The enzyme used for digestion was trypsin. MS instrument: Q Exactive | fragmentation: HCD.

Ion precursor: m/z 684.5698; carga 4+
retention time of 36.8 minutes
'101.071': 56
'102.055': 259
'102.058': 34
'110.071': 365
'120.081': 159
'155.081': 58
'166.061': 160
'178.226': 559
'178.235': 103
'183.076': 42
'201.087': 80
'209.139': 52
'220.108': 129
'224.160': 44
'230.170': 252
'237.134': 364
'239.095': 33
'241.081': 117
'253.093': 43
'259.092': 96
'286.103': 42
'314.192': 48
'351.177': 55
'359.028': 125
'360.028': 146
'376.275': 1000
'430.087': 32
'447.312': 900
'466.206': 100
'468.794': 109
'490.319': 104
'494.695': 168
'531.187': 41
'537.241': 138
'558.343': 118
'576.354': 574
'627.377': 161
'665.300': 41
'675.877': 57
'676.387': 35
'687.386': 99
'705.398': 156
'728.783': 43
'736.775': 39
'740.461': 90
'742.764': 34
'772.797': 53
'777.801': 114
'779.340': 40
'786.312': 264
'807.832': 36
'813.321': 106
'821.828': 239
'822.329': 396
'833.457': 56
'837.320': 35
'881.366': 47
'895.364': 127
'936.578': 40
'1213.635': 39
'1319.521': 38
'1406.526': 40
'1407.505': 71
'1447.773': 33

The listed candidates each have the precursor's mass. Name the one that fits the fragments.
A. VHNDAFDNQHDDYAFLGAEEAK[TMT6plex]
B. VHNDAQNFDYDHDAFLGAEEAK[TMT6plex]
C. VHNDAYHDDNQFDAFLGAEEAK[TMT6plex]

Which one? B, VHNDAQNFDYDHDAFLGAEEAK[TMT6plex].

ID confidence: firm, 99%
Peaks accounted for: y1 376.28, y2 447.31, y2²⁺ 224.16, y3 576.35, y4 705.40, y6 833.46, b2 237.13, b3 351.18, b4 466.21, b5 537.24, b6 665.30, b7 779.34, b11 1319.52, b13²⁺ 786.31, b14²⁺ 821.83, b15²⁺ 895.36, y3-H2O 558.34, y4-H2O 687.39, b13-NH3²⁺ 777.80, b14-NH3²⁺ 813.32, a2 209.14, int. AE-H2O 183.08, int. AE 201.09, int. EE-H2O 241.08, int. DH 253.09, int. EE 259.09, imm(Q) 101.07, imm(E) 102.06, imm(H) 110.07, imm(F) 120.08, whole tag 230.17, b14²⁺ 13C 822.33